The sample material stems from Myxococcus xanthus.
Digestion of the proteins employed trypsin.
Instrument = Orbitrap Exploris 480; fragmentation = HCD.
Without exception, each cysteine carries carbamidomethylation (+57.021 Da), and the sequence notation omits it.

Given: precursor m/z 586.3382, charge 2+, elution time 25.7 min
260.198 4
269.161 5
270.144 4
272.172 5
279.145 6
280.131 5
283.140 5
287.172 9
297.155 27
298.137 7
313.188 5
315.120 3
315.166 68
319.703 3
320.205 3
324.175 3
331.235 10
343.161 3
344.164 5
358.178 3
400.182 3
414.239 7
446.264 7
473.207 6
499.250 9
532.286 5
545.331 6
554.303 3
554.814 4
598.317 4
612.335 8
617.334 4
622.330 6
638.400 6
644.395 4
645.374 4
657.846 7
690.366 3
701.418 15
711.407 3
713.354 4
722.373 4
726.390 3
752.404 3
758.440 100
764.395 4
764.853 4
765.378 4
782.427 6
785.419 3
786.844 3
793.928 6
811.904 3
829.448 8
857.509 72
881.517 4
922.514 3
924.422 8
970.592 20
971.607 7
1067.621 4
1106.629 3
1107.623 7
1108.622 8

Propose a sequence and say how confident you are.
- NSLVGGVVDAIK | 99%

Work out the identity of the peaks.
{"y8": 758.440, "y9": 857.509, "b3": 315.166, "b3-H2O": 297.155, "y10": 970.592, "y7": 701.418, "y3": 331.235, "a3": 287.172, "y4": 446.264, "b4": 414.239, "b3-NH3": 298.137, "y5": 545.331, "int VGGV": 313.188, "y6": 644.395, "y2": 260.198}

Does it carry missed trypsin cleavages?
No, none.

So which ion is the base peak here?
The signal at m/z 758.440 corresponds to y8, namely the last 8 residues (GGVVDAIK), charge 1+.